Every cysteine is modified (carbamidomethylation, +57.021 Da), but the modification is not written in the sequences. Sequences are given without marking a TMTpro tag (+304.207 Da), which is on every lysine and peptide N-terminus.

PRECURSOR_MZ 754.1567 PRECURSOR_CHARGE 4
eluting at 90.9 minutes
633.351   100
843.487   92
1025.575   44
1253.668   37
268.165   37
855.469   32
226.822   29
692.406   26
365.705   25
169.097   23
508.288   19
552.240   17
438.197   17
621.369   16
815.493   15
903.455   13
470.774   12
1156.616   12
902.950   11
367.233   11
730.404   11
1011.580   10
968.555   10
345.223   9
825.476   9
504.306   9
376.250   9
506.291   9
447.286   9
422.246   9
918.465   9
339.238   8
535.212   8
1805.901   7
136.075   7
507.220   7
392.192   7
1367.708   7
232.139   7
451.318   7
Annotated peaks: 232.14 = y2 +GR; 345.22 = y3 +I; 508.29 = y4 +Y; 621.37 = y5 +L; 692.41 = y6 +A; 855.47 = y7 +Y; 968.56 = y8 +L; 1025.58 = y9 +G; 1156.62 = y10 +M; 1253.67 = y11 +P; 1367.71 = y12 +N; 902.95 = y17²⁺; 376.25 = b1 +A; 447.29 = b2 +A; 504.31 = b3 +G; 633.35 = b4 +E; 730.40 = b5 +P; 843.49 = b6 +L; 1011.58 = b8 +PA; 825.48 = b6-H2O; 815.49 = a6; 169.10 = internal PA; 268.17 = internal PAV; 367.23 = internal PAVV; 438.20 = internal PAGPD; 552.24 = internal PAGPDN; 136.08 = imm. Y; 903.46 = y17²⁺ iso1
Sequence: AAGEPLPAVVPAGPDNPMGLYALYIGR (99%)
Monoisotopic mass: 3012.6068 Da; Error: -3.0 ppm; Share of listed intensity explained: 82%; Backbone bonds with an ion: 19 of 26; Measured neutral mass: 3012.598 Da; Order taken from the database: P7-A8, P11-D15, G26-R27

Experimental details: The peptides result from digestion with trypsin. MS/MS acquired on Orbitrap Fusion Lumos.